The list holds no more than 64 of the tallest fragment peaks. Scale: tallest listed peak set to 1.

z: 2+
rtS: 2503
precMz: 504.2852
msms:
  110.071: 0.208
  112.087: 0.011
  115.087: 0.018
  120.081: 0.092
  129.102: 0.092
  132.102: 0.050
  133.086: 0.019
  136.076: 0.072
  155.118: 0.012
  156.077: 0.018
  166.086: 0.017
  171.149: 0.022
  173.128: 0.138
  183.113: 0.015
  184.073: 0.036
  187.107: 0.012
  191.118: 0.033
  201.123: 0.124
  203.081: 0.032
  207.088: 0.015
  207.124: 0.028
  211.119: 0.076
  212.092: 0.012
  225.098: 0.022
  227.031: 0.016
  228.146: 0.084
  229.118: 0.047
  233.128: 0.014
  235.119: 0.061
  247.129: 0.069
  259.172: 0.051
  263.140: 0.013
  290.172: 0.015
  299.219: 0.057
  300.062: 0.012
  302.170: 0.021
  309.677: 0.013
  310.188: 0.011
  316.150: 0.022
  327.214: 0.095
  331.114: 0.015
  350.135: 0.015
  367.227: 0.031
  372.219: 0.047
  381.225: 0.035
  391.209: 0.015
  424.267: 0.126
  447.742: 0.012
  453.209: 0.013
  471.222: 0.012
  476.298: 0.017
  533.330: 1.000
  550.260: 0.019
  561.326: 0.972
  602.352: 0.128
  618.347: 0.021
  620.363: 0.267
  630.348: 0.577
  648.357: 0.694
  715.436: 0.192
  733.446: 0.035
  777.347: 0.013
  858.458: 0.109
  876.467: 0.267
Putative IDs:
- ARVPHSLDL 0.99
Formula: C44H74N14O13 | Calculated mass: 1006.5560 Da | Precursor mass error: -0.1 ppm | Bond coverage: 7 of 8 | Protein match: E3 ubiquitin-protein ligase HUWE1 (HUWE1, Q7Z6Z7) | Position in protein: 2226-2234 | Protein's organism: Homo sapiens | Stretches of unproven order: A1-R2
Peaks accounted for: a5 533.330; b5 561.326; b6 648.357; b6-H2O 630.348; a6 620.363; b8 876.467; imm(H) 110.071; SL-CO internal 173.128; b4 424.267; SL internal 201.123; b8-H2O 858.458; b3 327.214; b2 228.146; b2-NH3 211.119; y2 247.129; PH internal 235.119; a3 299.219; y1 132.102; y2-H2O 229.118; b7-H2O²⁺ 372.219; b7²⁺ 381.225; PH-CO internal 207.124; HS internal 225.098; SLD internal 316.150; PHSLD internal 550.260; HS-H2O internal 207.088; SL-H2O internal 183.113; HSLD internal 453.209; b3-NH3 310.188; imm(R-NH3) 112.087

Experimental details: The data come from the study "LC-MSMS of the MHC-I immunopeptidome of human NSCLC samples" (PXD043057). The sample under study is from Homo sapiens. Conditions of this sample: material: lung tumor tissue; clinical group: non-small cell lung carcinoma; extract: MHC class I immunoprecipitation (W6/32), eluted peptides. No protease was added before measurement. The spectra were recorded on orbitrap.